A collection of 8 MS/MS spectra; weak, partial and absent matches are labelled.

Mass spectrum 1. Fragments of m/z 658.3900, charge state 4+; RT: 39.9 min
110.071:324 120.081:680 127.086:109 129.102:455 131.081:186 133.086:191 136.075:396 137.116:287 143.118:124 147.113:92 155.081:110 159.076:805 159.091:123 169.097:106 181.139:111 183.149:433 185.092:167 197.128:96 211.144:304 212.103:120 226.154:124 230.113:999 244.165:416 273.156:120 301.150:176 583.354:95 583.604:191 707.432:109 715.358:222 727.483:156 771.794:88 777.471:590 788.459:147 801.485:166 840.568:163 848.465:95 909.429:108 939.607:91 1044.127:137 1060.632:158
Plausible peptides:
1) TGAAPIIDVVRSGYYKVLGKGKLPK	highly likely, 90%
Theoretical neutral mass: 2629.5319 Da
Mass error: -0.4 ppm
Source protein: Large ribosomal subunit protein uL15 (RPL27A, P46776)
Residues: 95-119
Neutral mass: 2629.531 Da
Residues whose order the peaks leave open: T1-G2, P5-I6, I7-V17, G19-L23
Fragment assignments:
- 129.10: y_1-H2O
- 131.08: a_2
- 136.08: imm(Y)
- 147.11: y_1
- 159.08: b_2
- 169.10: int. AP
- 183.15: int. PI-CO
- 211.14: int. PI
- 212.10: b_3-H2O
- 226.15: y_2-H2O
- 230.11: b_3
- 244.17: y_2
- 273.16: a_4
- 301.15: b_4
- 727.48: y_7
- 777.47: y_21^3+
- 840.57: y_8
- 1060.63: y_19^2+

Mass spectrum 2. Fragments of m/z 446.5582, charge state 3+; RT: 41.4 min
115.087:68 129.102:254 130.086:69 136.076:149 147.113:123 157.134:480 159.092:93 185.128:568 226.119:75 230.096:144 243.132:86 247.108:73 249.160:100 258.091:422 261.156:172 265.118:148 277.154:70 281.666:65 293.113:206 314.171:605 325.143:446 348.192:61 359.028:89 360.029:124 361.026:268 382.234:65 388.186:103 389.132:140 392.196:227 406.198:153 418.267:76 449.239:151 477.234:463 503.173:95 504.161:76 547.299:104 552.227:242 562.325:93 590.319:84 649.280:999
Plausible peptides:
1) ALEYIVPC(+57.02)MNK	almost certain, 99%
Theoretical neutral mass: 1336.6519 Da
Mass error: +0.6 ppm
Source protein: Egl nine homolog 1 (EGLN1, Q9GZT9)
Residues: 194-204
Neutral mass: 1336.653 Da
Residues whose order the peaks leave open: A1-L2
Fragment assignments:
- 129.10: y_1-H2O
- 130.09: y_1-NH3
- 136.08: imm(Y)
- 147.11: y_1
- 157.13: a_2
- 185.13: b_2
- 230.10: int. PC(+57.02)-CO
- 243.13: int. LE
- 249.16: int. YI-CO
- 258.09: int. PC(+57.02)
- 261.16: y_2
- 265.12: int. EY-CO
- 277.15: int. YI
- 293.11: int. EY
- 314.17: b_3
- 325.14: y_5^2+
- 388.19: int. LEY-H2O
- 389.13: int. PC(+57.02)M
- 392.20: y_3
- 406.20: int. LEY
- 449.24: a_4
- 477.23: b_4
- 503.17: int. PC(+57.02)MN
- 552.23: y_4
- 562.33: a_5
- 590.32: b_5
- 649.28: y_5

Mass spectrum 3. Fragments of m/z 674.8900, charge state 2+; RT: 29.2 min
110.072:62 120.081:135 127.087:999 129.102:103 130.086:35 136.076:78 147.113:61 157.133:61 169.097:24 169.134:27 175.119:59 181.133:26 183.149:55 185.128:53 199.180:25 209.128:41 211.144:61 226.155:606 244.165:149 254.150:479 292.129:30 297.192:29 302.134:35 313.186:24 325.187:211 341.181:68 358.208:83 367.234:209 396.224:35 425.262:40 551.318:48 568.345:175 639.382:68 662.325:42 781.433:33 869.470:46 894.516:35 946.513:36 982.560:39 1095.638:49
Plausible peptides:
1) (+43.01)-PILLTEAPLNPK	highly likely, 90%
Theoretical neutral mass: 1347.7762 Da
Mass error: -8.0 ppm
Neutral mass: 1347.765 Da
Residues whose order the peaks leave open: P1-I2, T5-E6, P8-L9
Fragment assignments:
- 129.10: y_1-H2O
- 130.09: y_1-NH3
- 147.11: y_1
- 169.10: int. AP
- 183.15: int. PL-CO
- 211.14: int. PL
- 226.16: a_2
- 244.17: y_2
- 254.15: b_2
- 302.13: int. TEA
- 325.19: int. PLN
- 341.18: y_3-NH3
- 358.21: y_3
- 367.23: b_3
- 396.22: int. APLN
- 551.32: y_5-NH3
- 568.35: y_5
- 639.38: y_6
- 869.47: y_8
- 982.56: y_9
- 1095.64: y_10

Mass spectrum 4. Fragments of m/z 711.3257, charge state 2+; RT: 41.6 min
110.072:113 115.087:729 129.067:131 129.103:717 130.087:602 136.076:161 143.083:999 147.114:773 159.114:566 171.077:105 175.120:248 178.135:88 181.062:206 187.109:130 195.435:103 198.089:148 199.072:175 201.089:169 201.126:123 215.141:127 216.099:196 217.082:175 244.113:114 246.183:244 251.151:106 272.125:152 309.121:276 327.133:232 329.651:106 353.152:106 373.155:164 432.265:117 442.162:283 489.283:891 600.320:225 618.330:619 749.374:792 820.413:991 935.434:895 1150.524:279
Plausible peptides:
1) AAESQDAMEGWVK	almost certain, 99%
Theoretical neutral mass: 1420.6293 Da
Mass error: +5.3 ppm
Source protein: Sesquipedalian-1 (PHETA1, Q8N4B1)
Residues: 94-106
Neutral mass: 1420.637 Da
Residues whose order the peaks leave open: S4-Q5
Fragment assignments:
- 115.09: a_2
- 129.10: y_1-H2O
- 130.09: y_1-NH3
- 143.08: b_2
- 147.11: y_1
- 198.09: int. SQ-H2O
- 199.07: int. ES-H2O
- 201.09: int. AE
- 216.10: int. SQ
- 217.08: int. ES
- 246.18: y_2
- 272.13: b_3
- 373.16: int. EGW
- 432.27: y_3
- 489.28: y_4
- 600.32: y_5-H2O
- 618.33: y_5
- 749.37: y_6
- 820.41: y_7
- 935.43: y_8
- 1150.52: y_10

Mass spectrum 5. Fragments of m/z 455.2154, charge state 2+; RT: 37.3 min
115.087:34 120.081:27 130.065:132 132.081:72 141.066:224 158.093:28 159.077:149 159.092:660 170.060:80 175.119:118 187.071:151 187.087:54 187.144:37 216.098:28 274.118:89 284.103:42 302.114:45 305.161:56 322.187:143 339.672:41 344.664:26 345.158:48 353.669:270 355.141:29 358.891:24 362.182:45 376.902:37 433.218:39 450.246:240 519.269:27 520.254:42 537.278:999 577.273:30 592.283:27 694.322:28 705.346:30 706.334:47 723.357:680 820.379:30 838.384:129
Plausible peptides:
1) AN(+0.98)WSQFR	almost certain, 99%
Theoretical neutral mass: 908.4141 Da
Mass error: +2.4 ppm
Source protein: Insulin-like peptide INSL6 (INSL6, Q9Y581)
Residues: 48-54
Neutral mass: 908.416 Da
Residues whose order the peaks leave open: none
Fragment assignments:
- 120.08: imm(F)
- 158.09: y_1-NH3
- 159.08: a_2
- 159.09: imm(W)
- 175.12: y_1
- 187.07: b_2
- 216.10: int. SQ
- 274.12: int. WS
- 302.11: int. N(+0.98)W
- 305.16: y_2-NH3
- 322.19: y_2
- 345.16: a_3
- 353.67: y_5-NH3^2+
- 355.14: b_3-H2O
- 362.18: y_5^2+
- 433.22: y_3-NH3
- 450.25: y_3
- 519.27: y_4-H2O
- 520.25: y_4-NH3
- 537.28: y_4
- 705.35: y_5-H2O
- 706.33: y_5-NH3
- 723.36: y_5
- 820.38: y_6-H2O
- 838.38: y_6

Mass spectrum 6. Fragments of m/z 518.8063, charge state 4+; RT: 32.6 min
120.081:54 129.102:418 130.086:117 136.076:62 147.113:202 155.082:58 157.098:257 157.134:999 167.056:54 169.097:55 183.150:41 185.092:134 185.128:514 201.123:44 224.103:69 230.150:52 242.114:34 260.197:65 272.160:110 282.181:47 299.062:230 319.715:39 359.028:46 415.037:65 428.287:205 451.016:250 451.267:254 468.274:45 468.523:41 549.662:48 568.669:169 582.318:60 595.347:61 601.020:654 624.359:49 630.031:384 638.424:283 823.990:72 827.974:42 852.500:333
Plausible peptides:
1) ALSPGGGLRPNGQTKPLPALK	highly likely, 90%
Theoretical neutral mass: 2071.1902 Da
Mass error: +2.8 ppm
Source protein: Egl nine homolog 1 (EGLN1, Q9GZT9)
Residues: 172-192
Neutral mass: 2071.196 Da
Residues whose order the peaks leave open: A1-L2, G6-K15, P16-L17, P18-A19
Fragment assignments:
- 129.10: y_1-H2O
- 130.09: y_1-NH3
- 147.11: y_1
- 155.08: int. PG
- 157.10: int. SP-CO
- 157.13: a_2
- 169.10: int. PA
- 185.09: int. SP
- 185.13: b_2
- 201.12: int. LS
- 224.10: int. SPG-H2O
- 230.15: int. TK
- 242.11: int. SPG
- 260.20: y_2
- 272.16: b_3
- 282.18: int. LPA
- 319.72: y_6^2+
- 428.29: y_4
- 451.02: y_18^4+
- 451.27: y_18^4+ iso1
- 549.66: y_16^3+
- 568.67: y_17^3+
- 601.02: y_18^3+
- 630.03: y_19^3+
- 638.42: y_6
- 823.99: y_16^2+
- 852.50: y_17^2+

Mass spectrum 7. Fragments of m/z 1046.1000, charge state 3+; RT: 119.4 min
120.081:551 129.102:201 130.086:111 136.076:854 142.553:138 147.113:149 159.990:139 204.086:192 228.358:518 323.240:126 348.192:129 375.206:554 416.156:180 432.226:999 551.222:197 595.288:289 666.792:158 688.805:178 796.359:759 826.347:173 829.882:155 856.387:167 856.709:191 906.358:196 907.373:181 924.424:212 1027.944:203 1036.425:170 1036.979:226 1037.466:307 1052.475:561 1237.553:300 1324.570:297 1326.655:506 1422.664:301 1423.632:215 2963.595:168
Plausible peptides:
1) FGGGNYGGGGNYNDFGNYSGQQQSNYGPMK selected as M+1	less likely, 25%
2) FGGGNYGGGGNYNDFGN(+0.98)YSGQQQSNYGPMK	less likely, 25%
3) FGGGNYGGGGNYN(+0.98)DFGNYSGQQQSNYGPMK	less likely, 20%
4) FGGGN(+0.98)YGGGGNYNDFGNYSGQQQSNYGPMK	less likely, 10%
Neutral mass: 3135.278 Da (M+1 peak)
Fragment assignments under the best match:
- 120.08: imm(F)
- 129.10: y_1-H2O
- 130.09: y_1-NH3
- 136.08: imm(Y)
- 147.11: y_1
- 375.21: y_3
- 416.16: b_5-NH3
- 432.23: y_4
- 595.29: y_5
- 796.36: y_7
- 924.42: y_8
- 1052.48: y_9
- 1237.55: y_11
- 1324.57: y_12

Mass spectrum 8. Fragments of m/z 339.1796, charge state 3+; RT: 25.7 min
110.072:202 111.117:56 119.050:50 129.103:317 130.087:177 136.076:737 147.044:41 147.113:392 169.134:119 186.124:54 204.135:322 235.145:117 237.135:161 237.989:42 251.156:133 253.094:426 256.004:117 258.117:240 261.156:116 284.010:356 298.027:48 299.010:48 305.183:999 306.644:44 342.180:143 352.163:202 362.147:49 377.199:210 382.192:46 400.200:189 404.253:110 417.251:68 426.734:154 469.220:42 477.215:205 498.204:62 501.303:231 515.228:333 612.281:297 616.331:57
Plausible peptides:
1) YVHDPVTGK	almost certain, 99%
Theoretical neutral mass: 1014.5134 Da
Mass error: +3.5 ppm
Source protein: Bifunctional methylenetetrahydrofolate dehydrogenase/cyclohydrolase 2, mitochondrial (MTHFD2L, Q9H903)
Residues: 292-300
Neutral mass: 1014.517 Da
Residues whose order the peaks leave open: none
Fragment assignments:
- 110.07: imm(H)
- 129.10: y_1-H2O
- 130.09: y_1-NH3
- 136.08: imm(Y)
- 147.11: y_1
- 186.12: y_2-H2O
- 204.14: y_2
- 235.15: a_2
- 237.14: int. VH
- 251.16: y_5^2+
- 253.09: int. HD
- 258.12: b_4^2+
- 305.18: y_3
- 306.64: b_5^2+
- 352.16: int. VHD
- 377.20: y_7^2+
- 382.19: b_3-H2O
- 400.20: b_3
- 404.25: y_4
- 426.73: y_8^2+
- 501.30: y_5
- 515.23: b_4
- 612.28: b_5
- 616.33: y_6

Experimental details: Source species: Homo sapiens. MS2 fragmentation method: HCD.